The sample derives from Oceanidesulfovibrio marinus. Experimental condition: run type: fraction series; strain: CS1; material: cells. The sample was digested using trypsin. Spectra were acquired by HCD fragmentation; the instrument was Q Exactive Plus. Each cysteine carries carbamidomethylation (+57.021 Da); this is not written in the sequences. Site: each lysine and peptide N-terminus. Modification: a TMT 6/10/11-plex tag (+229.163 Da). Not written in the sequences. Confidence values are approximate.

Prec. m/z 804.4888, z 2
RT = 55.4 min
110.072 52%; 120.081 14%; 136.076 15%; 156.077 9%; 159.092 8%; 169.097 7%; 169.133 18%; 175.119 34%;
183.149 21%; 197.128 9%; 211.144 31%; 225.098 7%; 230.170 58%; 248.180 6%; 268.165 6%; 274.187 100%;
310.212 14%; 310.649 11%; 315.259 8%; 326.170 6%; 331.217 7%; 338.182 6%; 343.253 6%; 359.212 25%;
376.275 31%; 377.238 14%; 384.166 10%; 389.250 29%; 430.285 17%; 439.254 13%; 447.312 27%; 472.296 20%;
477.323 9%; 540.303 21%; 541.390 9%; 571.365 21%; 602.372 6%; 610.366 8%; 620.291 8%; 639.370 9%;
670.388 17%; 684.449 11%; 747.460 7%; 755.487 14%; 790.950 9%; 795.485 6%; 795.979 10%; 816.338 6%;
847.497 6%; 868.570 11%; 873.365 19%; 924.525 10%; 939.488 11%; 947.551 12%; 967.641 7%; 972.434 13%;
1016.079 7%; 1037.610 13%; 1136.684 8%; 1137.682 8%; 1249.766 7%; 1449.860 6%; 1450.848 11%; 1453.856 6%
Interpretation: ELVLAIVHDITR (99%)
Molecular formula: C70[13C]4H127N18[15N]O20 | Error: +1.3 ppm | Share of listed intensity explained: 37% | Bond coverage: 9 of 11 | Observed mass: 1606.963 Da
Peak assignments: H immonium (110.07); y1 (175.12); whole tag (230.17); a1 (331.22); b1 (359.21); y3 (389.25); b2 (472.30); b3 (571.37); b9²⁺ (610.37); b4 (684.45); b5 (755.49); prec-H2O²⁺ (795.49); prec-NH3²⁺ (795.98); b6 (868.57); y8 (924.53); b7 (967.64); y9 (1037.61); y10 (1136.68); y10+i (1137.68); y11 (1249.77)